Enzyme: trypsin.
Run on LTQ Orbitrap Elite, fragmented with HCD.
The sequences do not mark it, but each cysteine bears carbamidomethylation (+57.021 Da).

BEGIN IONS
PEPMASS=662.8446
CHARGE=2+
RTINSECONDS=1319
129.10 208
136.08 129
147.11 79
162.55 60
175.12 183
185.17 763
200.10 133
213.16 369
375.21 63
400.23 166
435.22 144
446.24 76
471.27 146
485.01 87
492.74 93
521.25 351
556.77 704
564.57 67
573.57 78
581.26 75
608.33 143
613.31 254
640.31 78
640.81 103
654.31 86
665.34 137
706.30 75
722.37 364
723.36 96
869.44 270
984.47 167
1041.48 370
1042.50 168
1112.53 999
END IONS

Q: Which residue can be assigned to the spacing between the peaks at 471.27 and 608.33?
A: A residue mass of 137.06, that of histidine (H), matches the observed gap of 137.06.

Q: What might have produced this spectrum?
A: {"VIAGDFGGHAGPAR": "confident, 99%"}

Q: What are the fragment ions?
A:
y1 175.12
y4 400.23
y5 471.27
y6 608.33
y7 665.34
y8 722.37
y9 869.44
y9^2+ 435.22
y10 984.47
y10^2+ 492.74
y11 1041.48
y11^2+ 521.25
y12 1112.53
y12^2+ 556.77
y13^2+ 613.31
b2 213.16
a2 185.17

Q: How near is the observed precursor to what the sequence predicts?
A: The error is +4.7 ppm relative to the theoretical m/z of 662.8415.

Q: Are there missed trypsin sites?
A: Missed cleavages: none.

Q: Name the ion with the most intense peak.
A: m/z 1112.53: y12, the last 12 residues (AGDFGGHAGPAR), charge 1+.

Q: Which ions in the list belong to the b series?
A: b2.